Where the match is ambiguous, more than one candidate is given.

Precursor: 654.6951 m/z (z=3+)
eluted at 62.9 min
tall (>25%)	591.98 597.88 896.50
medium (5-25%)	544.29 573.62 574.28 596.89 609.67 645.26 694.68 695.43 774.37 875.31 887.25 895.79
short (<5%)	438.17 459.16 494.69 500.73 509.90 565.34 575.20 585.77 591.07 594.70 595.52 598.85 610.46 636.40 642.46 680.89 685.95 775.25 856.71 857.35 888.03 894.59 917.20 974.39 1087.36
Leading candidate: VAPEEHPTLLTEAPLNPK(+6)
Confidence: 90%
Modified residues: a heavy SILAC label on K18
Monoisotopic mass: 1961.0565 Da
Precursor mass error: +3.5 ppm
Bond coverage: 6 of 17
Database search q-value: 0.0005
Precursor neutral mass: 1961.063 Da
Residues the ladder does not order: V1-A2, P3-L9, P14-K18
Identified fragments:
438.17 → y8^2+
459.16 → y4-18
494.69 → y9^2+
544.29 → b10^2+
574.28 → y5
575.20 → y5 isotope
594.70 → b11^2+
597.88 → y16^3+
645.26 → y6
694.68 → b13^2+
774.37 → y7
775.25 → y7 isotope
875.31 → y8
896.50 → y16^2+
974.39 → b9
1087.36 → b10

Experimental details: Sample species: Mus musculus. Cleaved with trypsin. Data were collected on LTQ Orbitrap. The fragment scans are low resolution (about ±0.5 m/z).